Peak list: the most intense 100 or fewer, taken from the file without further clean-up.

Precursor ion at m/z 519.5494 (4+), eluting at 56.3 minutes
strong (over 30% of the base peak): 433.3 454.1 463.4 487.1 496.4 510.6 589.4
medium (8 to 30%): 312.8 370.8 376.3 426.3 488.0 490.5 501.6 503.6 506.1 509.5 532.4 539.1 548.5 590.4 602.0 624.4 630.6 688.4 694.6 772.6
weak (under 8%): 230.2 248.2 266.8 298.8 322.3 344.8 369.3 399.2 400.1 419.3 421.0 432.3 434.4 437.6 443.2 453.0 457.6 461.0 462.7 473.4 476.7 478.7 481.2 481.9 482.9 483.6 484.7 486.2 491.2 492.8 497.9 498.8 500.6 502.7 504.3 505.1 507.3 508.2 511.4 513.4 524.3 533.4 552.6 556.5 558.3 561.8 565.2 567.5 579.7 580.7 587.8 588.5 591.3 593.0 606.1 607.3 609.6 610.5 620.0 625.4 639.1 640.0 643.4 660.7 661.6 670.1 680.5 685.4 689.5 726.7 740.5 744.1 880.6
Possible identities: {"[+229.1629]-QEHIQVTHGQVGVGK[+229.1629]": "confident, 99%"}
Molecular formula: C85[13C]8H153N25[15N]2O26 | Calculated monoisotopic mass: 2074.1689 Da | Precursor error: -0.2 ppm | Explained intensity: 49% | Bonds covered: 9 of 14 | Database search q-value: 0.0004 | Protein's organism: Mus musculus | Order not shown by the fragments: Q1-H3, I4-T7
Marked peaks:
  376.3 y1+
  433.3 y2+
  532.4 y3+
  589.4 y4+
  688.4 y5+
  506.1 y8++
  624.4 b3+
  312.8 b3++
  602.0 b8++
  630.6 b9++
  694.6 b10++
  463.4 b10+++
  496.4 b11+++
  772.6 b12++
  548.5 b13+++
  434.4 y2+ isotope
  590.4 y4+ isotope
  625.4 b3+ isotope
  689.5 y5+ isotope

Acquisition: Derived from Mus musculus. The proteins underwent trypsin digestion. Fragmentation by CID; spectra measured on Orbitrap Fusion Lumos. Expect fragment mass errors of up to 0.5 m/z.